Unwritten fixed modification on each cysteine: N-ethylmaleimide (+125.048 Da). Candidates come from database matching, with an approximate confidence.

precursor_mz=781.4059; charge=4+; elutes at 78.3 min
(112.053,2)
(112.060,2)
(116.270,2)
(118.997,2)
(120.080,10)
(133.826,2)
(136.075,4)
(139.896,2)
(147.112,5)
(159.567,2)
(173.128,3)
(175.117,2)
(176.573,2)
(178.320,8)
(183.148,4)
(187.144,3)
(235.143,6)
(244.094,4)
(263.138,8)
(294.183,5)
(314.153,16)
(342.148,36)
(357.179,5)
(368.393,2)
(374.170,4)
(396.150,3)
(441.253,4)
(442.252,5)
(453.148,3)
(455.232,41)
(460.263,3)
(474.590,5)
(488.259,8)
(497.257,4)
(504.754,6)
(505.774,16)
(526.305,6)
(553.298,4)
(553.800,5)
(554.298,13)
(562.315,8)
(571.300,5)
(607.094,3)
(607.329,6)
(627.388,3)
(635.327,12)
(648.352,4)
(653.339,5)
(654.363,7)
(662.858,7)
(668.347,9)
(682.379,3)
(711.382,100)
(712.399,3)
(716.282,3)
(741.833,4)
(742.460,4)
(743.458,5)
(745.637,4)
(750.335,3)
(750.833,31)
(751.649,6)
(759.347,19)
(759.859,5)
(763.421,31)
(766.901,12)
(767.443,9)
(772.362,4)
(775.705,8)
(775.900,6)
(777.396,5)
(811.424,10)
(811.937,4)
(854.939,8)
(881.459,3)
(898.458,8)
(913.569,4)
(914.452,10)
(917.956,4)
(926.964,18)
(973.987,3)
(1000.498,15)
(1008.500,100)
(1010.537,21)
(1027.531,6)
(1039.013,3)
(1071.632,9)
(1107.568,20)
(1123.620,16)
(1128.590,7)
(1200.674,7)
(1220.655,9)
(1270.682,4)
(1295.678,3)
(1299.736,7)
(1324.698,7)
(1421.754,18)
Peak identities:
m/z 120.08: immonium F
m/z 175.12: y1
m/z 294.18: int. PPV
m/z 357.18: int. LNE
m/z 441.25: b7 2+
m/z 474.59: y13 3+
m/z 497.26: b8-NH3 2+
m/z 505.77: b8 2+
m/z 526.31: b4
m/z 553.80: b9-NH3 2+
m/z 562.32: b9 2+
m/z 648.35: y6
m/z 654.36: b5
m/z 662.86: y12 2+
m/z 711.38: y13 2+
m/z 766.90: y14-H2O 2+
m/z 767.44: b6
m/z 775.90: y14 2+
m/z 777.40: y7
m/z 811.42: y15 2+
m/z 854.94: y16 2+
m/z 898.46: y17 2+
m/z 914.45: y8
m/z 917.96: y18-H2O 2+
m/z 926.96: y18 2+
m/z 1000.50: y19 2+
m/z 1010.54: b8
m/z 1027.53: y9
m/z 1123.62: b9
m/z 1128.59: y10
m/z 1270.68: b10
m/z 1324.70: y12
m/z 1421.75: y13
Top hit: LRQQQLNELFGSSAEPPVTLHEMLGTAR
Probability: 99%
Competing matches: none
Modified residues: none
Intensity explained: 41%
From protein: Proteophosphoglycan ppg4 (FGENESH: predicted gene_1.142, A0A0K3CAX6)
Protein positions: 175-202
Stretches of unproven order: L1-Q4, P17-V18, M23-A27

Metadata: Species in the dataset: Yarrowia lipolytica and Rhodotorula toruloides. Protease: trypsin. Fragmentation mode: HCD.